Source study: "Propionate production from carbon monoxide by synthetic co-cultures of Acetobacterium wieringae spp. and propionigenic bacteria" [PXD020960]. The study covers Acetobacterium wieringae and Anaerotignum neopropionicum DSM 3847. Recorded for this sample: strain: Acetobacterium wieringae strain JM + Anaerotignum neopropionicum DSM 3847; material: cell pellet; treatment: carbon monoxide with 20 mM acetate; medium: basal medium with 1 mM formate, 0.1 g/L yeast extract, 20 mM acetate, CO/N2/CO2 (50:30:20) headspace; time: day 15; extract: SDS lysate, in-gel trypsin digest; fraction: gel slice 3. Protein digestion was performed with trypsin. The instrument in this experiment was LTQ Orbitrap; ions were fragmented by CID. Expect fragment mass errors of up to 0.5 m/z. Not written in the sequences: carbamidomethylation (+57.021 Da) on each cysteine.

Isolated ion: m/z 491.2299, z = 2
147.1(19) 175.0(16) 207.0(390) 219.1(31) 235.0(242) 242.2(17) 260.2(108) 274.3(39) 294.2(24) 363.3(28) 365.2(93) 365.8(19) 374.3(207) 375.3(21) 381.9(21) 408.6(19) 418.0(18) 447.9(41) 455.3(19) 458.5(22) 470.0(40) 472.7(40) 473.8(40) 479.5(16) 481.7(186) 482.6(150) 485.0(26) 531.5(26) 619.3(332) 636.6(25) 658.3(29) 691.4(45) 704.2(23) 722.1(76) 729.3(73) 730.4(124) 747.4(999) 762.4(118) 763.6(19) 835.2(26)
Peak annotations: 147.1 is y1; 260.2 is y2; 619.3 is y5; 747.4 is y6; 374.3 is y6 2+; 447.9 is y7 2+; 235.0 is b2; 363.3 is b3; 722.1 is b6; 835.2 is b7; 729.3 is y6-H2O; 730.4 is y6-NH3; 365.2 is y6-H2O 2+; 704.2 is b6-H2O; 207.0 is a2
Top candidate: SFQEDDLK (99%)
Modified residues: none | Monoisotopic mass: 980.4451 Da | Error: +0.2 ppm | Explained intensity: 73% | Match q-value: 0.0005 | Protein: NAD(P)H-dependent oxidoreductase (yfkO, A0A1F2PHA1) | Protein positions: 126-133 | Precursor neutral mass: 980.445 Da | Order taken from the database: E4-D6